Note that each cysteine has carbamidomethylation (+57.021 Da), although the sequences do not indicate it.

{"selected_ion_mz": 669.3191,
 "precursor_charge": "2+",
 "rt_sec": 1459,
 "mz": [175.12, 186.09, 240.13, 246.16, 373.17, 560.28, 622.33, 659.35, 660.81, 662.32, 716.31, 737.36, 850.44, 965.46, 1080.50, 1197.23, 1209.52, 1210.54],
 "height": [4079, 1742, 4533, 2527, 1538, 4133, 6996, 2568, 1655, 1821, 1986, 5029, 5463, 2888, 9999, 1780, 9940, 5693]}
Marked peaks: 175.12 -> y1 +R; 622.33 -> y5; 737.36 -> y6 +D; 850.44 -> y7 +L; 965.46 -> y8 +D; 1080.50 -> y9 +D; 1209.52 -> y10 +E; 373.17 -> b3 +KED; 716.31 -> b6 +DLD; 240.13 -> b2-18; 660.81 -> precursor-17^2
Putative IDs:
  KEDDLDFSNVR | 0.99
Modified residues: none
Calculated monoisotopic mass: 1336.6259 Da
Neutral mass: 1336.624 Da
Order taken from the database: F7-V10

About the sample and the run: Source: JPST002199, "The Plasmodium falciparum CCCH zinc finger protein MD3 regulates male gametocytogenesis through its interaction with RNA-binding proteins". BioID proximity labelling in gametocytes, streptavidin enrichment of biotinylated proteins, then LC-MS/MS proteomics. Recorded for this sample: organism: Plasmodium falciparum. Peptides were produced with trypsin as the protease. Frag. method: HCD.